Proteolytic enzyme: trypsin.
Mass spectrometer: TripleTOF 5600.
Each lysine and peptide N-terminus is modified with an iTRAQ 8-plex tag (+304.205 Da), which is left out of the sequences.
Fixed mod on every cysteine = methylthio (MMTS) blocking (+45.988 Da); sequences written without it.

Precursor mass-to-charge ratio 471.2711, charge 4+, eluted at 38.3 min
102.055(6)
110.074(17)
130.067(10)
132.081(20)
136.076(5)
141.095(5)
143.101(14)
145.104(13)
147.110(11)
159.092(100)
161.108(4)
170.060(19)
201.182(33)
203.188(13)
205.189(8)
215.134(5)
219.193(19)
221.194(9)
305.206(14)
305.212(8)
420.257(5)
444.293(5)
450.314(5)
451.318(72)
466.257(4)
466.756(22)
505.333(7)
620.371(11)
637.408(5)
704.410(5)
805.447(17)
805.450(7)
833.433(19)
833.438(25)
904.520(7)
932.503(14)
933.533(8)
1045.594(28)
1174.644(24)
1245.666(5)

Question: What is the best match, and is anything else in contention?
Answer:
- RENEVLEAWK (confidence 99%)

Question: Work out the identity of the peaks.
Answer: 102.055: imm E; 159.092: imm W; 305.212: intact tag; 451.318: y1; 466.756: b5(2+); 620.371: y2-NH3; 637.408: y2; 704.410: b3; 805.447: a4; 833.438: b4; 904.520: a5; 932.503: b5; 933.533: y5-NH3; 1045.594: b6; 1174.644: b7; 1245.666: b8

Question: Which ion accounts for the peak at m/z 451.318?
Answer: Peak at m/z 451.318, assigned y1: the last residue (K), charge 1+.

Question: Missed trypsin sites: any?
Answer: 1 (after R1).